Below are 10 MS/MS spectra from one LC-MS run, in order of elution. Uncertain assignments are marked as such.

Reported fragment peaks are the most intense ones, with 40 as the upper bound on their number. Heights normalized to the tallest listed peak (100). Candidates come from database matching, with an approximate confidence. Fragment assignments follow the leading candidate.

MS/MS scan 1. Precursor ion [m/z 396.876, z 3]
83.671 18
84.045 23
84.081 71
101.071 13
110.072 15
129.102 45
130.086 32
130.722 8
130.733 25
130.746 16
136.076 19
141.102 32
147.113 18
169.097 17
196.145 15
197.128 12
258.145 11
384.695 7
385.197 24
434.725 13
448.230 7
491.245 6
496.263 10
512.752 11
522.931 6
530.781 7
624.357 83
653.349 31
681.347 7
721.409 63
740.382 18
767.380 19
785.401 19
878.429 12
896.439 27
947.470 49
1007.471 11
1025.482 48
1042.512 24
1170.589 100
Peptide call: unidentified

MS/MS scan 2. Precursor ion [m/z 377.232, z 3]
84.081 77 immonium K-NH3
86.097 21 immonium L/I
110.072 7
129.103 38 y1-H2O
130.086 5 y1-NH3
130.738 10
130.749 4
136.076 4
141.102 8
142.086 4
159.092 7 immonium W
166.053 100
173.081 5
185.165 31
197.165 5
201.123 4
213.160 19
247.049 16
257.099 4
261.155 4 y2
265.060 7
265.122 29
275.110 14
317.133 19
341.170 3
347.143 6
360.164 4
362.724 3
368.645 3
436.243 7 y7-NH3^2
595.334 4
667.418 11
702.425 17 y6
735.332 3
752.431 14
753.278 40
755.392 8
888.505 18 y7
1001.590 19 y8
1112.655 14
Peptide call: KLWGKQKNK [95%]
Calculated mass: 1128.6768 Da
Protein's organism: Homo sapiens

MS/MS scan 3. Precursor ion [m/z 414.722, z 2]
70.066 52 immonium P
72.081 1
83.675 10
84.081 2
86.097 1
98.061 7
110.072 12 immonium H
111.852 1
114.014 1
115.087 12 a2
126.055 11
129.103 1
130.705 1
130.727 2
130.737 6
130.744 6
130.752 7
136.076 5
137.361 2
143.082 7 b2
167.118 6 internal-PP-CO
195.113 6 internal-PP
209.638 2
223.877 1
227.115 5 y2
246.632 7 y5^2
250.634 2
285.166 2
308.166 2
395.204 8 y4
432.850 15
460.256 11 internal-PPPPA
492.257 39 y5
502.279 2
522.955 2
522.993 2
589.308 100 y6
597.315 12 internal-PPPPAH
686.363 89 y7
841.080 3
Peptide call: AAPPPPAHA [95%]
Calculated mass: 827.4290 Da
Protein's organism: Homo sapiens

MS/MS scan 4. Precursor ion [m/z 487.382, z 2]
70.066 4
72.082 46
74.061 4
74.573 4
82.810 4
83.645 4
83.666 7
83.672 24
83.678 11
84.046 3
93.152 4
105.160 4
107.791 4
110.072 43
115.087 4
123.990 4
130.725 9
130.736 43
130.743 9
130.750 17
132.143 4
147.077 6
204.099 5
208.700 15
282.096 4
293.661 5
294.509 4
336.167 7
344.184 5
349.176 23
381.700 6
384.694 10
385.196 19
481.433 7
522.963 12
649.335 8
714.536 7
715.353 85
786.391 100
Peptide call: no confident match

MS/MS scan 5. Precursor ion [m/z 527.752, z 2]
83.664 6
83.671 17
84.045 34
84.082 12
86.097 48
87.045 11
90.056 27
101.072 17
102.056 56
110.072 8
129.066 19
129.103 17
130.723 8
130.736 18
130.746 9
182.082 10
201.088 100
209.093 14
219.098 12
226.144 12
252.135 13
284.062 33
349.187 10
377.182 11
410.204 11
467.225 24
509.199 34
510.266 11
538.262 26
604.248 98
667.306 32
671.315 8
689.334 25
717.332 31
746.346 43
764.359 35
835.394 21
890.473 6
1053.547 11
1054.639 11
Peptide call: not identified

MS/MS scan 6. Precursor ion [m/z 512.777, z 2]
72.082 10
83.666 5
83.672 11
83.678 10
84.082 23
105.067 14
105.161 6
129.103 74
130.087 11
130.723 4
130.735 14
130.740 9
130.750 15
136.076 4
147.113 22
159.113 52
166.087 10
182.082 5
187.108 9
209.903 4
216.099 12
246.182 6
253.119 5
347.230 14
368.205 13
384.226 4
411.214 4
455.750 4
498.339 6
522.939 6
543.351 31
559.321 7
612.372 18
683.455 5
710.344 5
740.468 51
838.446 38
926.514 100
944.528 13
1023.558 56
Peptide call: no reliable match

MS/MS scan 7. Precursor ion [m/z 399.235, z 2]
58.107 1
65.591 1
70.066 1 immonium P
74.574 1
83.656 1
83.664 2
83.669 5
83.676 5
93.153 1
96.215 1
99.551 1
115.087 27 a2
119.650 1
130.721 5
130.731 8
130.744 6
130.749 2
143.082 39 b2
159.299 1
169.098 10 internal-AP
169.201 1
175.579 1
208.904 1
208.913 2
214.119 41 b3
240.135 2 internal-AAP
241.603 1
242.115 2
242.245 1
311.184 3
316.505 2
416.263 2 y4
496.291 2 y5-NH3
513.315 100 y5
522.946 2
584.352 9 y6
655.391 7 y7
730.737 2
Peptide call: AAAAPRAVA [90%]
Calculated mass: 796.4555 Da
Protein's organism: Homo sapiens

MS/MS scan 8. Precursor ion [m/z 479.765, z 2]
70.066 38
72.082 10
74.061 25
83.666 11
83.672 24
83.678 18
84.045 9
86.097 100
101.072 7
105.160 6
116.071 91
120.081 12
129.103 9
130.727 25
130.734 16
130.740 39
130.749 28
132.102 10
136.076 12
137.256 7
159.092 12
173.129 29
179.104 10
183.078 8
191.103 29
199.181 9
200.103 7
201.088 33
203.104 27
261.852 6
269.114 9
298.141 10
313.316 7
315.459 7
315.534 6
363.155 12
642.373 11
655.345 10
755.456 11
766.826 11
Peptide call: no reliable match

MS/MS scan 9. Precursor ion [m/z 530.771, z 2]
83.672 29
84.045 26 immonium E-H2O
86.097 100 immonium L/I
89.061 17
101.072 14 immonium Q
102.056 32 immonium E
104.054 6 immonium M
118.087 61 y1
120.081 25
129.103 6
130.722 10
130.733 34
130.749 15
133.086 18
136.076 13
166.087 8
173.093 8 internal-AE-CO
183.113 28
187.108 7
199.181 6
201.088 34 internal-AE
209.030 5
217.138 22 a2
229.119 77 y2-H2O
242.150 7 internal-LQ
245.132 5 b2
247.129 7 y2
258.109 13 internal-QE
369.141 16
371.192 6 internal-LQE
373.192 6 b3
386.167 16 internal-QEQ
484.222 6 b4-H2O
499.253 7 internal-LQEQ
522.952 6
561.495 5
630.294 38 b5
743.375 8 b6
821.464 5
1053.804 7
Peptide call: MLQEQLAEV [95%]
Calculated mass: 1059.5270 Da
Protein's organism: Homo sapiens

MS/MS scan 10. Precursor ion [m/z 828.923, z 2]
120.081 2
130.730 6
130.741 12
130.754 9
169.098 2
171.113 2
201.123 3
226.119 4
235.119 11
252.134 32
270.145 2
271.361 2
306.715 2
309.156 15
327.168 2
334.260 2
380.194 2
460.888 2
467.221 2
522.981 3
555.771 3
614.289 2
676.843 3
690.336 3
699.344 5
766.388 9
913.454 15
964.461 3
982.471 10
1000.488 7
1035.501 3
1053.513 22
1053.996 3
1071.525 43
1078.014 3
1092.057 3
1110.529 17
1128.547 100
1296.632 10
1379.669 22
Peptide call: unidentified

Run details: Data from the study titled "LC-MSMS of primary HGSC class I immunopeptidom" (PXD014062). Organism: Homo sapiens. Experimental condition: material: ovarian tumor tissue; clinical group: high-grade serous ovarian carcinoma; extract: MHC class I immunoprecipitated peptides (W6/32). Undigested sample; no protease applied. The peptides were measured on Q Exactive HF.